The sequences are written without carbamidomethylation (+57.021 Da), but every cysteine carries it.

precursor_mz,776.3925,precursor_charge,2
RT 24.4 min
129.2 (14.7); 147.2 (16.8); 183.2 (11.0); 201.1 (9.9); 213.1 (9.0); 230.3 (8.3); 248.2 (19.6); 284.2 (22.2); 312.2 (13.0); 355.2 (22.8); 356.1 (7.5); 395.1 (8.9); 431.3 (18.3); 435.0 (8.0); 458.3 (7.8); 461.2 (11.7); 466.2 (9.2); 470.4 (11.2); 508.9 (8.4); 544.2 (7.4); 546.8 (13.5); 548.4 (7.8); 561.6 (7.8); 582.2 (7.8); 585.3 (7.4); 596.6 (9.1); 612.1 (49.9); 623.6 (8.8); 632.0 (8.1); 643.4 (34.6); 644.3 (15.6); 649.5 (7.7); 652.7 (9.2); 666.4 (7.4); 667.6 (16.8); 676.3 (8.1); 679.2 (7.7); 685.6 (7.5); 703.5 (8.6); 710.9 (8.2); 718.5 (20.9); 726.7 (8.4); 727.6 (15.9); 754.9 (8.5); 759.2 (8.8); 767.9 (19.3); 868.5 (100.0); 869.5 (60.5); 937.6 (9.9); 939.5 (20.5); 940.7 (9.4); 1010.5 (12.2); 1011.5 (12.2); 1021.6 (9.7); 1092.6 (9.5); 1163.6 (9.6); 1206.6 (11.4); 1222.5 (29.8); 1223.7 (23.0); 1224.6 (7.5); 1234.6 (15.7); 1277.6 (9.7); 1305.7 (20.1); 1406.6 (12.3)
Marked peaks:
431.3 → y4+
643.4 → y6+ +PD
868.5 → y8+ +PQ
435.0 → y8++
939.5 → y9+ +A
470.4 → y9++
1010.5 → y10+ +A
1222.5 → y12+ +PD
612.1 → y12++
676.3 → y13++ +E
201.1 → b2+ +VT
183.2 → b2-H2O+
312.2 → b3-H2O+
666.4 → b7-H2O+
585.3 → a6+
644.3 → y6+ isotope
869.5 → y8+ isotope
940.7 → y9+ isotope
1223.7 → y12+ isotope
Best match: VTEPDAAPQPDGAKR
Certainty: confident, 99%
Modified residues: none; Chemical formula: C65H106N20O24; Calculated monoisotopic mass: 1550.7689 Da; Explained intensity: 47%

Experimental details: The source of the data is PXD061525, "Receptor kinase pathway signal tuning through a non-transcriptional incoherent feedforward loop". The biological source of the sample is Arabidopsis thaliana. enzyme=trypsin. The instrument used was Orbitrap Fusion. MS2 resolution: low (0.5 m/z tolerance).